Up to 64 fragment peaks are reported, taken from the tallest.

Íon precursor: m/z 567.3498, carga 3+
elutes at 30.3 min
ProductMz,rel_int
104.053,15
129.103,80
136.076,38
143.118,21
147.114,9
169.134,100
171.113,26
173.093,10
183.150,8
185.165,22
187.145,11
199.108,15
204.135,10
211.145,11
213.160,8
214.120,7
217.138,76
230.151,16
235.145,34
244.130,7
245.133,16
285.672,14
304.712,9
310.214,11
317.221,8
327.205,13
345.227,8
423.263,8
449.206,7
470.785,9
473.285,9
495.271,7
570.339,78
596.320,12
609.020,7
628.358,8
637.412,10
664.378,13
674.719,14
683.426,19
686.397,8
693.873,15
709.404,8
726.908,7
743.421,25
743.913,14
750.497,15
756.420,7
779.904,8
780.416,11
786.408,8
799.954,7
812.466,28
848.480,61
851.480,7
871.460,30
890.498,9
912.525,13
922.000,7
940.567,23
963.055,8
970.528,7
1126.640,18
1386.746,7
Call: KLNAPLIVAAITGGHPK
Probability correct: 0.90
Matched intensity: 13% | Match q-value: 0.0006
Fragment annotation: 147.114 y1 | 495.271 y5 | 596.320 y6 | 709.404 y7 | 851.480 y9 | 637.412 b6 | 750.497 b7 | 129.103 y1-H2O
Looks chimeric with: LMPTKPLVMESVKEIPQLGR (4+), giving 245.133 b2 | 345.227 y3 | 473.285 y4 | 570.339 y5 | 683.426 y6 | 812.466 y7 | 940.567 y8 | 1386.746 y12

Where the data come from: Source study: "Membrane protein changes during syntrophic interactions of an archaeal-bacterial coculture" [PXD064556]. Species in the dataset: Nitratidesulfovibrio vulgaris str. Hildenborough and Methanococcus maripaludis S2. The sample: material: whole cells; medium: CCMA medium, anaerobic, 37 °C; time: stationary phase. Protease used: trypsin. MS2 spectra: HCD, acquired on Orbitrap Exploris 480.